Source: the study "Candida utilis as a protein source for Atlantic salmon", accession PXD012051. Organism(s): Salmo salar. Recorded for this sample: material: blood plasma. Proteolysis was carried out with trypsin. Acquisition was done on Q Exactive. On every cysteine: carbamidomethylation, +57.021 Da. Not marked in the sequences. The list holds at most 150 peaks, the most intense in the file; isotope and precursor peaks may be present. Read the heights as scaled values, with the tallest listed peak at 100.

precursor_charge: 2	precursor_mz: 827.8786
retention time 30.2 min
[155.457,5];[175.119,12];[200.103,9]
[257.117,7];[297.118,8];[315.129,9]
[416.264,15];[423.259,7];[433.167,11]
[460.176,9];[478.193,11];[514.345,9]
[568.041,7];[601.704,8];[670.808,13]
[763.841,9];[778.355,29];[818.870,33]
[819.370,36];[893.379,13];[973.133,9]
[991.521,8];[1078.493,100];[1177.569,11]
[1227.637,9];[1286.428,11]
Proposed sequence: QADYVGKDCSDIQR [0.99]
Error: +0.6 ppm
Intensity explained: 78%
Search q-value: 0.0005
Protein match: Fibrinogen alpha chain isoform X1 (fga, A0A1S3SBW9)
Species: Salmo salar
Residues the ladder does not order: G6-K7, C9-D11, I12-Q13
Ions assigned: 175.12: y1; 200.10: b2; 297.12: b3-H2O; 315.13: b3; 416.26: y3; 460.18: b4-H2O; 478.19: b4; 670.81: y11++; 763.84: y13++; 778.36: y6; 818.87: precursor-H2O++; 819.37: precursor-H2O++ 13C; 893.38: y7; 1078.49: y9; 1177.57: y10